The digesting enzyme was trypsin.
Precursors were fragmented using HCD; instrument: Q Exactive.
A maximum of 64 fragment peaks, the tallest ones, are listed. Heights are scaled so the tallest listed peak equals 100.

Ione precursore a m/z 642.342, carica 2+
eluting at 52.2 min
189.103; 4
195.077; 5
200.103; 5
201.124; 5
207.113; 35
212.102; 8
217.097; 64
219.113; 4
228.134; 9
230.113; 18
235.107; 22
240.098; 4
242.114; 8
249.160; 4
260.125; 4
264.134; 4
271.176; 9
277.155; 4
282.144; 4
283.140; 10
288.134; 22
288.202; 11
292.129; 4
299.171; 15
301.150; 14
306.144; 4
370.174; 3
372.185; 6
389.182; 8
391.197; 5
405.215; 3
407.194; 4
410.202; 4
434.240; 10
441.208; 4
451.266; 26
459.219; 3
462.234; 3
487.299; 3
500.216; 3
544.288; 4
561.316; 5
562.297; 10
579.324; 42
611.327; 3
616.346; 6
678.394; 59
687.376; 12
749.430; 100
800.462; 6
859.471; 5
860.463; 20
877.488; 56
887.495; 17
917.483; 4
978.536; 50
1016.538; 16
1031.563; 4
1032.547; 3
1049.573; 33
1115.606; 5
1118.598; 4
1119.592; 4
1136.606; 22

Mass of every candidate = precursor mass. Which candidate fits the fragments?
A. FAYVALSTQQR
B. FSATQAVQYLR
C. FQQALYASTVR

Answer B: FSATQAVQYLR.

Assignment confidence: very high, 99%
Identified fragments:
y6: 749.430
b2-H2O: 217.097
y5: 678.394
y7: 877.488
y8: 978.536
y4: 579.324
a2: 207.113
y9: 1049.573
y3: 451.266
y10: 1136.606
b3-H2O: 288.134
b2: 235.107
y7-NH3: 860.463
int. TQ: 230.113
int. QAV: 299.171
int. ATQ: 301.150
y2: 288.202
int. ATQ-H2O: 283.140
y3-NH3: 434.240
y4-NH3: 562.297
y2-NH3: 271.176
int. VQ: 228.134
int. SAT-H2O: 242.114
b4-H2O: 389.182
int. TQ-H2O: 212.102
int. ATQA: 372.185
y4-H2O: 561.316
int. VQY: 391.197
int. QA: 200.103
int. YL: 277.155
int. QY: 292.129
y10-H2O M+1: 1119.592
int. YL-CO: 249.160
y9-H2O: 1031.563
int. SAT: 260.125
int. QY-CO: 264.134
b3: 306.144
b4: 407.194
y10-H2O: 1118.598
int. QYL: 405.215
int. AVQY: 462.234
y9-NH3: 1032.547